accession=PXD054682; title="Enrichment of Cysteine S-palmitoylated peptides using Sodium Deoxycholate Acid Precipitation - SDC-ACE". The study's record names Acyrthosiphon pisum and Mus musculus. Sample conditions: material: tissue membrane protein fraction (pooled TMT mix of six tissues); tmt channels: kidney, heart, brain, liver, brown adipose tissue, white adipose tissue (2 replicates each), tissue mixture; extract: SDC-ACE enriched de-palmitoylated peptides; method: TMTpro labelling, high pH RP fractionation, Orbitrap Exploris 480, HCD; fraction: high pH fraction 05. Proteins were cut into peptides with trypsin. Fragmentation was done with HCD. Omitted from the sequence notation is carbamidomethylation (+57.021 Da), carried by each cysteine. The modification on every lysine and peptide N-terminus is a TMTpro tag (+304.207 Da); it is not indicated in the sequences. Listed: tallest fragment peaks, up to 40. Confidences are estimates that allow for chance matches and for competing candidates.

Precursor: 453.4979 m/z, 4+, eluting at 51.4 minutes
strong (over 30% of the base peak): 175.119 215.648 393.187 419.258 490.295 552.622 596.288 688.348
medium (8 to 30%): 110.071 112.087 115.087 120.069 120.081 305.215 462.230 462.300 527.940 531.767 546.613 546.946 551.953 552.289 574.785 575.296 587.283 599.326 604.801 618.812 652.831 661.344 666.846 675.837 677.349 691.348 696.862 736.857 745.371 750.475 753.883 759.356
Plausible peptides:
  NAIERFCGEVRR: confident
Modifications: only the fixed ones
Formula: C70[13C]7H128N24[15N]2O22S
Share of listed intensity explained: 63%
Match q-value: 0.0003
Taxon: Mus musculus
Ions assigned:
imm R-17: 112.09
imm F: 120.08
y1: 175.12
y3^2+: 215.65
intact tag: 305.22
b1: 419.26
y7^2+: 462.23
a2: 462.30
b2: 490.30
y8-17^2+: 531.77
y9-17^2+: 596.29
y5-17: 599.33
y9^2+: 604.80
y10-17^2+: 652.83
y10^2+: 661.34
y11-17^2+: 688.35
b9^2+: 691.35
y11^2+: 696.86
y6-17: 759.36